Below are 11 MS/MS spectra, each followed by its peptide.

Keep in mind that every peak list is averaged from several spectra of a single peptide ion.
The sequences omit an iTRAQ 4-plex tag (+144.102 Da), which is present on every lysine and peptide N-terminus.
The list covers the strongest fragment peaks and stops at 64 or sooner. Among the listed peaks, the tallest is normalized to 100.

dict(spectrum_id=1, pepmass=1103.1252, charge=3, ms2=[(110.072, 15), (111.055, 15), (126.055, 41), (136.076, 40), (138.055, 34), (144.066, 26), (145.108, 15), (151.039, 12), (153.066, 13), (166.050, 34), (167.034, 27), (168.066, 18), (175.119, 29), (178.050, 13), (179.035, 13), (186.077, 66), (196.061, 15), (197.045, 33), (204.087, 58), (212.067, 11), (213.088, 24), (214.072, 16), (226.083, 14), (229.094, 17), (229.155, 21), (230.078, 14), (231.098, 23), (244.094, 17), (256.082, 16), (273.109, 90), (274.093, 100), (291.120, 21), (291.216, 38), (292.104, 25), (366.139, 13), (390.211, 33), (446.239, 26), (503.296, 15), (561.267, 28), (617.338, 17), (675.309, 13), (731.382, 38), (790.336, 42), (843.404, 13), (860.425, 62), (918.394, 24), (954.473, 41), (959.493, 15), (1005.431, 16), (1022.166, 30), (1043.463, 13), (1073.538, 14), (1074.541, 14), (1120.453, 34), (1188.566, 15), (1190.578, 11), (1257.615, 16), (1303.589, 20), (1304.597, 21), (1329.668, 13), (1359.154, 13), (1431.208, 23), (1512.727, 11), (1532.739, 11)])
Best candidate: SVDDNDQSDYNNDQSYDDNVENNINTR
Est. probability: 0.99
Modifications: only the fixed ones | Matched intensity: 34% | Cleavages seen: 17 of 26
Ion assignments:
136.076  imm. Y
145.108  intact tag
175.119  y1
390.211  y3
446.239  b3
503.296  y4
561.267  b4
617.338  y5
675.309  b5
731.382  y6
790.336  b6
843.404  y7-NH3
860.425  y7
918.394  b7
959.493  y8
1005.431  b8
1073.538  y9
1074.541  y9 isotope
1120.453  b9
1188.566  y10
1303.589  y11
1304.597  y11 isotope

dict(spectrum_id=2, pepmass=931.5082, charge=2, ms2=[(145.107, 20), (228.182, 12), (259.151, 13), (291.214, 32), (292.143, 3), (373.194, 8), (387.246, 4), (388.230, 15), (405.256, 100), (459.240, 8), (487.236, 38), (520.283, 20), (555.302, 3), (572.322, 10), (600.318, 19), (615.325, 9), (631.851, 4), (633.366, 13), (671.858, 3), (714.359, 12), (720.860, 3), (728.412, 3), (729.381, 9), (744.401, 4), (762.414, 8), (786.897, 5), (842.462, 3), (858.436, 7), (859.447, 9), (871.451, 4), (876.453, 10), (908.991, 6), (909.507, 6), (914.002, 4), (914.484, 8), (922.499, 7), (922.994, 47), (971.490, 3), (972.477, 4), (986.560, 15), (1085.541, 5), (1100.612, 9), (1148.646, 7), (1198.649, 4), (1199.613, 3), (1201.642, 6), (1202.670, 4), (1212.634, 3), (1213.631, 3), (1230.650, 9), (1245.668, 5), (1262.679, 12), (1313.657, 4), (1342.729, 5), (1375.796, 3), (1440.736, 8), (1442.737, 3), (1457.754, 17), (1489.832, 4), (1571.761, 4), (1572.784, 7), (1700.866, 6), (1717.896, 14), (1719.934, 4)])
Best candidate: NNNINKNEIDNK
Est. probability: 0.99
Modifications: only the fixed ones | Matched intensity: 75% | Cleavages seen: 11 of 11
Ion assignments:
145.107  intact tag
259.151  b1
291.214  y1
373.194  b2
387.246  y2-H2O
388.230  y2-NH3
405.256  y2
459.240  a3
487.236  b3
520.283  y3
572.322  a4
600.318  b4
615.325  b8 2+
631.851  y8 2+
633.366  y4
714.359  b5
720.860  b10-NH3 2+
729.381  b10 2+
744.401  y5-H2O
762.414  y5
858.436  y6-H2O
876.453  y6
922.499  parent-H2O 2+
922.994  parent-NH3 2+
986.560  b6
1100.612  b7
1148.646  y7
1245.668  y8-NH3
1262.679  y8
1342.729  b9
1440.736  b10-NH3
1457.754  b10

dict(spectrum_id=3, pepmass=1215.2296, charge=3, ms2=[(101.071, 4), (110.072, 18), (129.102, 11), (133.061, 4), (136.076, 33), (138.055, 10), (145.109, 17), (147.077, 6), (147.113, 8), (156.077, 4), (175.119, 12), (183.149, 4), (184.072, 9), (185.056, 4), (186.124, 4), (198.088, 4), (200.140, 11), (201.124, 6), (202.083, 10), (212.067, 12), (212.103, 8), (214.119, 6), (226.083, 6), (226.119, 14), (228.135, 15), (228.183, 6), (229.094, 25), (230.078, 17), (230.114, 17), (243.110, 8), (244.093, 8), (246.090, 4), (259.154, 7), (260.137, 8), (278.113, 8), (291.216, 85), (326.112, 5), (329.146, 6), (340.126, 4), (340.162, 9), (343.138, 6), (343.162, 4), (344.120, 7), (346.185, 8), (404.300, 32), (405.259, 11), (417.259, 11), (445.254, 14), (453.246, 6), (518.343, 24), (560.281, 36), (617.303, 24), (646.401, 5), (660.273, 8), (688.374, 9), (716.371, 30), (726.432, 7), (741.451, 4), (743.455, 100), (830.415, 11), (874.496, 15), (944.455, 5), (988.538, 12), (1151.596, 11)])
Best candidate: SNVDGVNNNNVDNVDYMNNQQYNMPQNLK
Est. probability: 0.99
Modifications: only the fixed ones | Matched intensity: 75% | Cleavages seen: 15 of 28
Ion assignments:
101.071  imm. Q
136.076  imm. Y
145.109  intact tag
186.124  int(NV-CO)
200.140  int(NL-CO)
202.083  int(DN-CO)
214.119  int(NV)
226.119  int(PQ)
228.135  int(NL)
229.094  int(NN)
230.078  int(DN)
243.110  int(NQ)
246.090  int(MN)
278.113  int(YN)
291.216  y1
329.146  int(NVD)
340.162  int(PQN)
343.138  int(NNN)
346.185  b2
404.300  y2
417.259  a3
445.254  b3
453.246  int(PQNL)
518.343  y3
560.281  b4
617.303  b5
646.401  y4
688.374  a6
716.371  b6
726.432  y5-NH3
743.455  y5
830.415  b7
874.496  y6
944.455  b8
988.538  y7
1151.596  y8

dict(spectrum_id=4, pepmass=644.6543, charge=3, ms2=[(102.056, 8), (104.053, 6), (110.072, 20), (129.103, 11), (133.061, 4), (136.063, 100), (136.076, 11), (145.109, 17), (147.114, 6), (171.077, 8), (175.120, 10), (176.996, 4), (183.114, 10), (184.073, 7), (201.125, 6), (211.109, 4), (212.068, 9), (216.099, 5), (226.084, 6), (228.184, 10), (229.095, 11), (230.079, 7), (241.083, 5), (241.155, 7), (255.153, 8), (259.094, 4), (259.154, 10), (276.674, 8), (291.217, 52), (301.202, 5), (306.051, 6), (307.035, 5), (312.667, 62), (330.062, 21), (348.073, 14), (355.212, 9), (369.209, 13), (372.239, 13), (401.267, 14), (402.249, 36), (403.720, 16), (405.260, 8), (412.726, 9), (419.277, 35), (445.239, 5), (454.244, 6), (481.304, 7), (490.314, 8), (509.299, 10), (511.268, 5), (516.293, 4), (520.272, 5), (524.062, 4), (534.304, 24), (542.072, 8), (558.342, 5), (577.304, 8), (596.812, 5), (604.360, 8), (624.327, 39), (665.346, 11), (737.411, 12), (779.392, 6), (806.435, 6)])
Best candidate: NLHDLSTNNNMDQK
Est. probability: 0.99
Modifications: only the fixed ones | Matched intensity: 59% | Cleavages seen: 12 of 13
Ion assignments:
104.053  imm. M
110.072  imm. H
145.109  intact tag
183.114  int(LS-H2O)
201.125  int(LS)
216.099  int(TN)
229.095  int(NN)
255.153  b3 2+
259.154  b1
291.217  y1
312.667  b4 2+
355.212  b2-NH3
369.209  b5 2+
372.239  b2
401.267  y2-H2O
402.249  y2-NH3
403.720  b6-H2O 2+
412.726  b6 2+
419.277  y2
454.244  b7-H2O 2+
481.304  a3
509.299  b3
511.268  b8-H2O 2+
516.293  y3-H2O
520.272  b8 2+
534.304  y3
624.327  b4
665.346  y4
737.411  b5
779.392  y5
806.435  b6-H2O

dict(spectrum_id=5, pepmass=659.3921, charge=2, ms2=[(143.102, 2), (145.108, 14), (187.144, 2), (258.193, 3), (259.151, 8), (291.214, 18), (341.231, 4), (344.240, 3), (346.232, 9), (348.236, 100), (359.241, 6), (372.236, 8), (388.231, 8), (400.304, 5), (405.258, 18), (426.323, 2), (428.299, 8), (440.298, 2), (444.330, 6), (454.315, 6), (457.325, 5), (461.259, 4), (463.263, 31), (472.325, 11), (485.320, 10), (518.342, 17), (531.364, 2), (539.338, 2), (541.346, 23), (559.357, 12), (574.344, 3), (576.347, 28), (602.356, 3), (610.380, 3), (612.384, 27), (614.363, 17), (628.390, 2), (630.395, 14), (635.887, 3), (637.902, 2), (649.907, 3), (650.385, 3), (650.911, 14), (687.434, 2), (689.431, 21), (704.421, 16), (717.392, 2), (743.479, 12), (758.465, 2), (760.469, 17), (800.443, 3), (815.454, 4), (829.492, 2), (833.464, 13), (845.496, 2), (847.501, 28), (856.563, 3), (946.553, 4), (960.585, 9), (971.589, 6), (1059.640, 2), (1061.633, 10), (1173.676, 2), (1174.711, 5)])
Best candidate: NLIEWLNK
Est. probability: 0.99
Modifications: only the fixed ones | Matched intensity: 27% | Cleavages seen: 7 of 7
Ion assignments:
145.108  intact tag
259.151  b1
291.214  y1
344.240  a2
372.236  b2
388.231  y2-NH3
405.258  y2
457.325  a3
485.320  b3
518.342  y3
614.363  b4
650.385  parent-H2O 2+
704.421  y4
800.443  b5
815.454  y5-H2O
833.464  y5
946.553  y6
1059.640  y7

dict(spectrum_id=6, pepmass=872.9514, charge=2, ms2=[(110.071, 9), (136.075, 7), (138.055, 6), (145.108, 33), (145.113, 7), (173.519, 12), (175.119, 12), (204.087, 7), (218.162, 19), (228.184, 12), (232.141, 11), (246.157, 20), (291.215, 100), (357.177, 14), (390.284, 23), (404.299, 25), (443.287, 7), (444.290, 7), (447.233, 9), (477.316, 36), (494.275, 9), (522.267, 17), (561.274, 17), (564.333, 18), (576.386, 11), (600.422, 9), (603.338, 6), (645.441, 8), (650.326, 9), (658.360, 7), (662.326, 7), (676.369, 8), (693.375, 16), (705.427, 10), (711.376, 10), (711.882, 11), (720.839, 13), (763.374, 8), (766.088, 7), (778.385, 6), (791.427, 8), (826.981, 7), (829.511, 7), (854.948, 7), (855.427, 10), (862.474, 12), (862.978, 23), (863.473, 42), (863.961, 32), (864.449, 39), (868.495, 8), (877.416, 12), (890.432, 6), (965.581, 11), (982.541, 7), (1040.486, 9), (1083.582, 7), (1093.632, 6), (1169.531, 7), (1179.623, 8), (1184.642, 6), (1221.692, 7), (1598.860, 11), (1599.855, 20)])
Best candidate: STNNTTNYEVSVK
Est. probability: 0.99
Modifications: only the fixed ones | Matched intensity: 41% | Cleavages seen: 11 of 12
Ion assignments:
136.075  imm. Y
145.108  intact tag
232.141  b1
291.215  y1
390.284  y2
447.233  b3
477.316  y3
561.274  b4
576.386  y4
662.326  b5
705.427  y5
763.374  b6
864.449  parent-NH3 2+
868.495  y6
877.416  b7
982.541  y7
1040.486  b8
1083.582  y8
1169.531  b9
1184.642  y9

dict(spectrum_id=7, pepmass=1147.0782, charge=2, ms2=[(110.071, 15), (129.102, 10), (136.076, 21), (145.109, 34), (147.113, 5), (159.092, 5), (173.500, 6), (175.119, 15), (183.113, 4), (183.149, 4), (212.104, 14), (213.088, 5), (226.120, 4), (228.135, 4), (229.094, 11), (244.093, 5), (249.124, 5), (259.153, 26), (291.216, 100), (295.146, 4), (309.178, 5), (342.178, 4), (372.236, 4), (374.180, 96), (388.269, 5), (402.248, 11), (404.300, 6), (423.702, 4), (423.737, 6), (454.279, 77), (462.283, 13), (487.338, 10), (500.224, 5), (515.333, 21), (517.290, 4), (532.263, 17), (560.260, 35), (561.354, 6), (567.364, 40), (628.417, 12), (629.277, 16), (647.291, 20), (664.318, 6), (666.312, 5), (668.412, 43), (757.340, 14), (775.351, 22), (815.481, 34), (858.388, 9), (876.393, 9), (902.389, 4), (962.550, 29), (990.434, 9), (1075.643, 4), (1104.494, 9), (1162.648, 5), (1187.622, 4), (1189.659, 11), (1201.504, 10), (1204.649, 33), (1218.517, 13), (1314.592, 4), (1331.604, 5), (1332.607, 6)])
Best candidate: NDWSQTNNNLFFTLYK
Est. probability: 0.99
Modifications: only the fixed ones | Matched intensity: 72% | Cleavages seen: 15 of 15
Ion assignments:
136.076  imm. Y
145.109  intact tag
159.092  imm. W
228.135  int(NL)
229.094  int(NN)
249.124  int(FT)
259.153  b1
291.216  y1
295.146  int(FF)
342.178  int(NNL)
374.180  b2
454.279  y2
532.263  a3
560.260  b3
567.364  y3
629.277  b4-H2O
647.291  b4
668.412  y4
757.340  b5-H2O
775.351  b5
815.481  y5
858.388  b6-H2O
876.393  b6
962.550  y6
990.434  b7
1075.643  y7
1104.494  b8
1201.504  b9-NH3
1314.592  b10-NH3
1331.604  b10
1332.607  b10 isotope

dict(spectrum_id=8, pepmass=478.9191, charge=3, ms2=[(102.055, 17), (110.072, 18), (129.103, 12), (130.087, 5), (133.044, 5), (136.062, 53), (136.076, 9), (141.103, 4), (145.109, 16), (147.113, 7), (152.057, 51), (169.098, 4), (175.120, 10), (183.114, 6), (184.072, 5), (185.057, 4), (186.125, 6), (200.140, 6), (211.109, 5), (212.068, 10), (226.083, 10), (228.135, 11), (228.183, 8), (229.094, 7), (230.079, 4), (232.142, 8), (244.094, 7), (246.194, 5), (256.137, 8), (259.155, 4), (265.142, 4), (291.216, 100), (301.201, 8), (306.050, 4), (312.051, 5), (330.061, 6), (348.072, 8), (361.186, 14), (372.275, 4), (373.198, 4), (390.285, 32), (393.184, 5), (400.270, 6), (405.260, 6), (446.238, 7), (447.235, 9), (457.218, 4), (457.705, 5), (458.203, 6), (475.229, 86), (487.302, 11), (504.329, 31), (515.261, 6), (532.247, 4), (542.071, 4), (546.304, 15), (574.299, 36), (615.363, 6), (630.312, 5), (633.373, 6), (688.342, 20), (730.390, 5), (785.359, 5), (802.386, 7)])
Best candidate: SENVNNENVK
Est. probability: 0.99
Modifications: only the fixed ones | Matched intensity: 57% | Cleavages seen: 9 of 9
Ion assignments:
102.055  imm. E
145.109  intact tag
226.083  int(EN-H2O)
229.094  int(NN)
232.142  b1
244.094  int(EN)
291.216  y1
361.186  b2
372.275  y2-H2O
390.285  y2
447.235  a3
457.218  b3-H2O
458.203  b3-NH3
475.229  b3
487.302  y3-NH3
504.329  y3
546.304  a4
574.299  b4
615.363  y4-H2O
633.373  y4
688.342  b5
730.390  y5-NH3
785.359  b6-NH3
802.386  b6

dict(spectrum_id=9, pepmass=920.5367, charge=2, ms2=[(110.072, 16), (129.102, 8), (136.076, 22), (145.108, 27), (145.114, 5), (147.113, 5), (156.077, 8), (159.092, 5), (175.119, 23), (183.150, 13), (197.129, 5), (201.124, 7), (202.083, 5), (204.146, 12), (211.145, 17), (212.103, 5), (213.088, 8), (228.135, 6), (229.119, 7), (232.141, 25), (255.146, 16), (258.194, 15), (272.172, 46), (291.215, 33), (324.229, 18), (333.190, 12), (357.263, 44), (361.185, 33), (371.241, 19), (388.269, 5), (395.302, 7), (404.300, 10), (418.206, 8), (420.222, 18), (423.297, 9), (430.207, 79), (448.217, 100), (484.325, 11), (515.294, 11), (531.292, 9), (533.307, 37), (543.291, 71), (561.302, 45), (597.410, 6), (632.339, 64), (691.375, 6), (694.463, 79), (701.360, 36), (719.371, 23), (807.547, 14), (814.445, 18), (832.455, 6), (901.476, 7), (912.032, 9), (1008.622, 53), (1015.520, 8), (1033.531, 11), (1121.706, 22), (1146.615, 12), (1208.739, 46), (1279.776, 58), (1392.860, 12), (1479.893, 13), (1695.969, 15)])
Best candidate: SESIASLSNIPLLVPR
Est. probability: 0.99
Modifications: only the fixed ones | Matched intensity: 83% | Cleavages seen: 14 of 15
Ion assignments:
145.108  intact tag
175.119  y1
183.150  int(IP-CO)
197.129  int(VP)
201.124  int(SI)
202.083  int(SN)
204.146  a1
211.145  int(IP)
228.135  int(NI)
232.141  b1
255.146  y2-NH3
272.172  y2
324.229  int(IPL)
333.190  a2
361.185  b2
371.241  y3
420.222  a3
423.297  int(PLLV)
430.207  b3-H2O
448.217  b3
484.325  y4
533.307  a4
543.291  b4-H2O
561.302  b4
597.410  y5
632.339  b5
691.375  a6
694.463  y6
701.360  b6-H2O
719.371  b6
807.547  y7
814.445  b7-H2O
832.455  b7
901.476  b8-H2O
912.032  parent-NH3 2+
1008.622  y9
1015.520  b9-H2O
1033.531  b9
1121.706  y10
1146.615  b10
1208.739  y11
1279.776  y12
1392.860  y13
1479.893  y14

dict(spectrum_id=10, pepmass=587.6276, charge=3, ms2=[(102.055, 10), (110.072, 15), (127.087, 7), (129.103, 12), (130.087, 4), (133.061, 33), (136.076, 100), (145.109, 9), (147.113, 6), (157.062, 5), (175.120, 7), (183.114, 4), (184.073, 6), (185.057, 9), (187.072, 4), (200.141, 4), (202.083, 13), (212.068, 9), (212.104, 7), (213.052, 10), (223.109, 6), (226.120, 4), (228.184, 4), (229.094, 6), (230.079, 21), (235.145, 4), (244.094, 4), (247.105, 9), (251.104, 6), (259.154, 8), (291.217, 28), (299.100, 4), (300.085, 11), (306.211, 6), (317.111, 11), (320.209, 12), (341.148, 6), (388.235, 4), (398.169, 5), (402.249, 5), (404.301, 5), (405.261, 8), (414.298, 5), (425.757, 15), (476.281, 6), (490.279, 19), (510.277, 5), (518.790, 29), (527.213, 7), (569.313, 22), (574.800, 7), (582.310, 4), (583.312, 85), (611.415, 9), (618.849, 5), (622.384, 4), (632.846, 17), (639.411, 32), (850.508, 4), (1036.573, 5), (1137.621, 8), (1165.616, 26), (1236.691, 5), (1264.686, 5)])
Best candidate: RLPQPNEGEVYSNN
Est. probability: 0.99
Modifications: only the fixed ones | Matched intensity: 72% | Cleavages seen: 9 of 13
Ion assignments:
102.055  imm. E
133.061  y1
136.076  imm. Y
145.109  intact tag
184.073  int(SN-H2O)
187.072  int(EG)
202.083  int(SN)
212.104  int(PN)
223.109  int(YS-CO)
226.120  int(PQ)
229.094  y2-H2O
230.079  y2-NH3
244.094  int(NE)
247.105  y2
251.104  int(YS)
317.111  y3-NH3
320.209  b4 2+
341.148  int(PNE)
398.169  int(PNEG)
414.298  b2
425.757  b6 2+
490.279  b7 2+
510.277  b8-NH3 2+
518.790  b8 2+
527.213  int(PNEGE)
574.800  b9-NH3 2+
583.312  b9 2+
611.415  a4
622.384  b4-NH3
632.846  b10 2+
639.411  b4
850.508  b6
1036.573  b8
1137.621  a9
1165.616  b9
1236.691  a10
1264.686  b10

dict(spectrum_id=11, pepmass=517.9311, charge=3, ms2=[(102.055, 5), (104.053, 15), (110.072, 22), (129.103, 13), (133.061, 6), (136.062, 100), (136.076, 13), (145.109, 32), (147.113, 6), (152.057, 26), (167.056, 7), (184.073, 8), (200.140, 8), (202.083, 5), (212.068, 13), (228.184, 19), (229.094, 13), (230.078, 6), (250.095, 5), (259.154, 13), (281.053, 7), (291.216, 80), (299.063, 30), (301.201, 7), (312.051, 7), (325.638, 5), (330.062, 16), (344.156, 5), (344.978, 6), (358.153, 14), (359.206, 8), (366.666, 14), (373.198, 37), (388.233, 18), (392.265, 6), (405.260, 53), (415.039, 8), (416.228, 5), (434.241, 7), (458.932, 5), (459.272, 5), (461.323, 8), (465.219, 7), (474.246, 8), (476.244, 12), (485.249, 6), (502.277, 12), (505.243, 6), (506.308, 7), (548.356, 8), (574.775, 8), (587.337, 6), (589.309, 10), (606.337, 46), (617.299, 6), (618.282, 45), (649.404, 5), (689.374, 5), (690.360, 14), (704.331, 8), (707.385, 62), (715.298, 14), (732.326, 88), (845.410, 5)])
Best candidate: NNMNNITSNNK
Est. probability: 0.99
Modifications: only the fixed ones | Matched intensity: 55% | Cleavages seen: 8 of 10
Ion assignments:
104.053  imm. M
145.109  intact tag
184.073  int(SN-H2O)
202.083  int(SN)
229.094  int(NN)
259.154  b1
291.216  y1
373.198  b2
388.233  y2-NH3
405.260  y2
476.244  a3
502.277  y3-NH3
589.309  y4-NH3
606.337  y4
618.282  b4
689.374  y5-H2O
690.360  y5-NH3
704.331  a5
707.385  y5
715.298  b5-NH3
732.326  b5
845.410  b6

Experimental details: Biological source: Plasmodium falciparum. The experiment used HCD for fragmentation.